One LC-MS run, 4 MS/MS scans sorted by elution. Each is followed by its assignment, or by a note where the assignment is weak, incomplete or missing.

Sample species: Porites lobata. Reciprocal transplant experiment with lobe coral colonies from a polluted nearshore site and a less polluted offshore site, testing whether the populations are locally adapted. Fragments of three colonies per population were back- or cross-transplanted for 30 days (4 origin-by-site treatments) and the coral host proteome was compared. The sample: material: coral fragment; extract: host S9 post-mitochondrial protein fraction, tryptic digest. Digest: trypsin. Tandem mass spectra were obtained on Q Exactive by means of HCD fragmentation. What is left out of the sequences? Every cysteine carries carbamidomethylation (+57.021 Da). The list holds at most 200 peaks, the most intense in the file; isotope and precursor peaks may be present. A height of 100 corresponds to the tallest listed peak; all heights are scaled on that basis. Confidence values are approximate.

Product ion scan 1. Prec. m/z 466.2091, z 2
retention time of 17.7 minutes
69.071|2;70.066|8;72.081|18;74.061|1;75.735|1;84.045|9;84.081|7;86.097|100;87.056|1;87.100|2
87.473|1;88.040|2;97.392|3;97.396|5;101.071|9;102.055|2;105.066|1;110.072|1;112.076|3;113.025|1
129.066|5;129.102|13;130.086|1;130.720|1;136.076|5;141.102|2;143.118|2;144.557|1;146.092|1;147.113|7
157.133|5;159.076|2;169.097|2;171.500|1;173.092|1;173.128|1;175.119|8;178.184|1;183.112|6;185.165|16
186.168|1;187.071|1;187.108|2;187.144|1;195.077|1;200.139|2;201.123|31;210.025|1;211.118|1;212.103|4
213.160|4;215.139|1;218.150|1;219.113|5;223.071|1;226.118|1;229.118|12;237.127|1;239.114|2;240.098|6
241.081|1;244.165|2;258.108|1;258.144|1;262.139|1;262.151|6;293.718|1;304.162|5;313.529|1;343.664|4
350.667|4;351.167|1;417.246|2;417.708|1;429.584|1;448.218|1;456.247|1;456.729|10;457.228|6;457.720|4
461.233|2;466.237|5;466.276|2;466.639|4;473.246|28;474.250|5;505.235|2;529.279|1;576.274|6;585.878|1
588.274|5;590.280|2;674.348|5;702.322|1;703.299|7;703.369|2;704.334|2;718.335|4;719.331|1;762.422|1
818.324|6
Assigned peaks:
86.097: L/I immonium
201.123: a_2
473.246: y_4
229.118: b_2
70.066: P immonium
175.119: y_1
703.299: y_6
262.151: y_2
818.324: y_7
474.250: y_4+i
588.274: y_5
212.103: internal-PN
87.100: L/I immonium+i
88.040: D immonium
237.127: y_4^2
87.056: N immonium
Sequence: IDDDPNSR, probability 0.90
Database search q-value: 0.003; Measured neutral mass: 930.404 Da

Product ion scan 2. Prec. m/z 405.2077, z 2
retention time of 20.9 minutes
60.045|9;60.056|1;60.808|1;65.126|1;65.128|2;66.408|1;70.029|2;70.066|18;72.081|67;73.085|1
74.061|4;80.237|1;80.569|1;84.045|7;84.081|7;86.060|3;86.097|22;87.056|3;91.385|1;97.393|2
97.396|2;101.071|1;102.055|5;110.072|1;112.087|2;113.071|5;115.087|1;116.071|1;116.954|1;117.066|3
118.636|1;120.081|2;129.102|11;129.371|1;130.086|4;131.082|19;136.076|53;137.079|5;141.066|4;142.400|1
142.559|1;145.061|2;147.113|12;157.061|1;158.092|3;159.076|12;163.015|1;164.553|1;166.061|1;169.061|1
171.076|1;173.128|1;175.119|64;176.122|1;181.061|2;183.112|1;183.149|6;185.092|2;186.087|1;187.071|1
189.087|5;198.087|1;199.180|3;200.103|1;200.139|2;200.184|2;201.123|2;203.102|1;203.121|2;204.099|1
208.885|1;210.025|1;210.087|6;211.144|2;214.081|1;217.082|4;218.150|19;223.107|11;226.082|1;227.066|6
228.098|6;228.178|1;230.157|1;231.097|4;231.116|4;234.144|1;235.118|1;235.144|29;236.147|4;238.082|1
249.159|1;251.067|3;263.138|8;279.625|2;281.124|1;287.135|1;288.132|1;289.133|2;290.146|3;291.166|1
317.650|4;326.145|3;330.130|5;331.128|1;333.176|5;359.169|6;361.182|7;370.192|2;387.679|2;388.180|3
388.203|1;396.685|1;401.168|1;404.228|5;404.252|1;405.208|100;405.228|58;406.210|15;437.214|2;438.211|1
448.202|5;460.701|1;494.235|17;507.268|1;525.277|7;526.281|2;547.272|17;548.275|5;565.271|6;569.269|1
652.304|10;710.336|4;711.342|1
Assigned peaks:
405.208: precursor^2
72.081: V immonium
136.076: Y immonium
235.144: a_2
218.150: y_2
547.272: y_5
147.113: y_1
129.102: y_1-H2O
263.138: b_2
84.081: K-NH3 immonium
137.079: Y immonium+i
448.202: y_4
548.275: y_5+i
330.130: internal-VDD
333.176: y_3
130.086: y_1-NH3
236.147: a_2+i
710.336: y_6
200.139: y_2-H2O
201.123: y_2-NH3
73.085: V immonium+i
401.168: internal-VDDA
711.342: y_6+i
Sequence: VYVDDAK, probability 0.95
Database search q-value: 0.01; Measured neutral mass: 808.401 Da

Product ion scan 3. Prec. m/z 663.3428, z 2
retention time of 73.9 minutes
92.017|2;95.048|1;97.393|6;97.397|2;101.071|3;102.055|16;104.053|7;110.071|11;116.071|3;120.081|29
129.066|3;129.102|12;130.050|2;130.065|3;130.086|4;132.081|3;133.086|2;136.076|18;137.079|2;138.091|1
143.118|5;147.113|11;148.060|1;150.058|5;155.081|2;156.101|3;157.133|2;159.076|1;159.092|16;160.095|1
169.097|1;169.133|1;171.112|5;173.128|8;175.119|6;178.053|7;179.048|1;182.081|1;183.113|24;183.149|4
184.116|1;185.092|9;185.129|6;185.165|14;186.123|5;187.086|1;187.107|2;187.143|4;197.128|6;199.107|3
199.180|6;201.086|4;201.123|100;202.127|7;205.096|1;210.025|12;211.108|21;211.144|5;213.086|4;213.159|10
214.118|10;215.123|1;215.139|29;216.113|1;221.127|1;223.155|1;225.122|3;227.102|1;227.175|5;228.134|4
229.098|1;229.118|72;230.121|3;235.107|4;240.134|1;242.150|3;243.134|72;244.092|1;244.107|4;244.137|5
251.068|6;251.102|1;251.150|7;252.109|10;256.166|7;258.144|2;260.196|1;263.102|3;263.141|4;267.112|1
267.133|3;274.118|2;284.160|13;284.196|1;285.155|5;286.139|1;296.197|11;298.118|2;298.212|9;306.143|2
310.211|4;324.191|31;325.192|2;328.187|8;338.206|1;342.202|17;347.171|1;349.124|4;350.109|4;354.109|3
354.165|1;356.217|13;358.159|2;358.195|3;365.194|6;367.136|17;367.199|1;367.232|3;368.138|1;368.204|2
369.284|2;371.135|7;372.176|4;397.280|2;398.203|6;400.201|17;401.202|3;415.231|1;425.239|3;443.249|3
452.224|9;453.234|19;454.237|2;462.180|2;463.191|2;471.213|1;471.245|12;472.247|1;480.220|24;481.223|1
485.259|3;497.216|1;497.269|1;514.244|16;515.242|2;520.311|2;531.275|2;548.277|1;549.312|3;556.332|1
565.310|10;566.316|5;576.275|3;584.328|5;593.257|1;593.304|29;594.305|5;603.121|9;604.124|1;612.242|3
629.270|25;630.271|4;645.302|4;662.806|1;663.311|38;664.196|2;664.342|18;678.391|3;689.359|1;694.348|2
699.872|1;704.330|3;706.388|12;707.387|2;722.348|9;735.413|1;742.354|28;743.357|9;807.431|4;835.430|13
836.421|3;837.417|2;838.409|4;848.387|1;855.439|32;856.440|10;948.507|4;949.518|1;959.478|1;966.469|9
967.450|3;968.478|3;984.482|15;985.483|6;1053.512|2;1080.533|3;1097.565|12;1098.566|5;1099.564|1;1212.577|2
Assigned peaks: none made
Sequence: unassigned
Measured neutral mass: 1324.671 Da

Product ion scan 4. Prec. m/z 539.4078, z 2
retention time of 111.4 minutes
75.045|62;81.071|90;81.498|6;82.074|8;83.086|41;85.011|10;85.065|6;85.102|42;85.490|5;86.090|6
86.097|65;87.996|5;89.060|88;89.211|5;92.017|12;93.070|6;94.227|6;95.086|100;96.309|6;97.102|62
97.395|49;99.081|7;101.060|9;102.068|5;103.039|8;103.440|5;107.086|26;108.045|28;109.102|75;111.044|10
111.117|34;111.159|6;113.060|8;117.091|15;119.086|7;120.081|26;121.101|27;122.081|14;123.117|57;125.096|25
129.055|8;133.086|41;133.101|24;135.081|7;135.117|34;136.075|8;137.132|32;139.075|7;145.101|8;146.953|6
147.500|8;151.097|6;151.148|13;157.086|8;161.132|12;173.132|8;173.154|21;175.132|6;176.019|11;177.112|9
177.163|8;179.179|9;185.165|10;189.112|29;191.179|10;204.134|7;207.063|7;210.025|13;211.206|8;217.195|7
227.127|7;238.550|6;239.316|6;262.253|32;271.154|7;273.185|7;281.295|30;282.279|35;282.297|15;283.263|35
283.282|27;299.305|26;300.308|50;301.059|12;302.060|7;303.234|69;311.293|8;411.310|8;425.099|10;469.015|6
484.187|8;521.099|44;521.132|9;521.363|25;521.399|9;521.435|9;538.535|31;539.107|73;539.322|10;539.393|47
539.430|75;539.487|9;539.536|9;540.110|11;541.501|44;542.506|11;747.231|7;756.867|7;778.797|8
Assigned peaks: none made
Sequence: no confident match
Measured neutral mass: 1076.801 Da